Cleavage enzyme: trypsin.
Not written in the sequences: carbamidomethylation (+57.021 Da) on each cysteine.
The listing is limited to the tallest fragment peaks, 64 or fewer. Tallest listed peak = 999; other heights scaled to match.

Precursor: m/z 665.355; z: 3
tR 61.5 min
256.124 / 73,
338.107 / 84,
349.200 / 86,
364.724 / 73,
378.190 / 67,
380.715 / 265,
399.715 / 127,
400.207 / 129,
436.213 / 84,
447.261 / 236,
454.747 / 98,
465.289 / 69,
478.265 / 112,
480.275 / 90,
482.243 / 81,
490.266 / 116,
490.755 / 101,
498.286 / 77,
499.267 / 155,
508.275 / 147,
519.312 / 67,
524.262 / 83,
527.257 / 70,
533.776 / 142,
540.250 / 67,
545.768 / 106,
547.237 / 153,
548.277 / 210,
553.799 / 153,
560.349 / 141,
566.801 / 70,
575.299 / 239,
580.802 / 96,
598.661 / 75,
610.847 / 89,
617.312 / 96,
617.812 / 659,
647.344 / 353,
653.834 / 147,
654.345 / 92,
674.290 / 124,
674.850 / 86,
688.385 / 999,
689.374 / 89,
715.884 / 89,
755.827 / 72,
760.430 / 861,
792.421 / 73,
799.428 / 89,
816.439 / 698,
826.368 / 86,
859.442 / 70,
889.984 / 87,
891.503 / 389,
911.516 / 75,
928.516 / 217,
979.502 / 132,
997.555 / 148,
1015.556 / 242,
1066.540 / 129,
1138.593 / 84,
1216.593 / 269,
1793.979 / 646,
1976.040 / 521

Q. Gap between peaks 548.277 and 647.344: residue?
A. The gap is 99.067, which matches valine (V), residue mass 99.068.

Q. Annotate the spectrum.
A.
- 575.299: y5
- 688.385: y6
- 816.439: y7
- 979.502: y8
- 490.266: y8++
- 1066.540: y9
- 533.776: y9++
- 617.812: y11++
- 792.421: y14++
- 1793.979: y16
- 598.661: y16+++
- 548.277: b5
- 647.344: b6
- 760.430: b7
- 380.715: b7++
- 928.516: b9
- 1015.556: b10
- 508.275: b10++
- 653.834: b12++
- 799.428: y7-NH3
- 399.715: y7-H2O++
- 400.207: y7-NH3++
- 1216.593: y11-H2O
- 997.555: b10-H2O
- 499.267: b10-H2O++
- 580.802: b11-H2O++
- 859.442: b16-NH3++
- 560.349: PLHVI internal

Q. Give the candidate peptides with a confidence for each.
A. AEPLHVIPASYQIEDALK
Assignment confidence: 99%